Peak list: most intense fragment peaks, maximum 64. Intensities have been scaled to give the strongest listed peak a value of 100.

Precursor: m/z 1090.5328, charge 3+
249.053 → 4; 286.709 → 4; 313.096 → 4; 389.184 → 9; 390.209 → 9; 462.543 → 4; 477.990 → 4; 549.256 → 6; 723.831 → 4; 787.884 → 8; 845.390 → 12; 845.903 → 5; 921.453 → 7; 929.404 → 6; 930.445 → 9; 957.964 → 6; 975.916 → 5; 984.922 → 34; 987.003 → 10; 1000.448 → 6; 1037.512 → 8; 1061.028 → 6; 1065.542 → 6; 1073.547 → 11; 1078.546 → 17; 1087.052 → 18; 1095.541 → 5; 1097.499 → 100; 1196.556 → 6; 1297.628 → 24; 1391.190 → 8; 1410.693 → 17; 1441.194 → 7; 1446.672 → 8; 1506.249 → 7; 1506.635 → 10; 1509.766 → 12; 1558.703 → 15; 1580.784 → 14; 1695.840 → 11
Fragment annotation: 390.209 y(3) +SQR; 929.404 y(7); 1000.448 y(8) +A; 1097.499 y(9) +P; 549.256 y(9)^2; 1196.556 y(10) +V; 1297.628 y(11) +T; 1410.693 y(12) +I; 1509.766 y(13) +V; 1580.784 y(14) +A; 1695.840 y(15) +N[+0.9840]; 1095.541 y(20)^2; 1441.194 y(26)^2; 389.184 b(3) +MKE; 1446.672 b(13); 723.831 b(13)^2; 787.884 b(14)^2 +K; 845.390 b(15)^2 +N[+0.9840]; 930.445 b(17)^2 +AV; 987.003 b(18)^2 +I; 1037.512 b(19)^2 +T; 1087.052 b(20)^2 +V; 921.453 b(17)-H2O^2; 1078.546 b(20)-NH3^2
Plausible peptides:
1. MKETAENYLGHTAKN[+0.9840]AVITVPAYFNDSQR: very likely
Theoretical neutral mass: 3268.5823 Da
Precursor mass error: -1.7 ppm
Intensity explained: 72%
Observed mass: 3268.577 Da
Order taken from the database: M1-E3, T4-L9, G10-A13, Y23-D26, S27-R29

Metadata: Species in the dataset: Homo sapiens and Mus musculus. The proteins were cleaved with trypsin. The instrument was Q Exactive.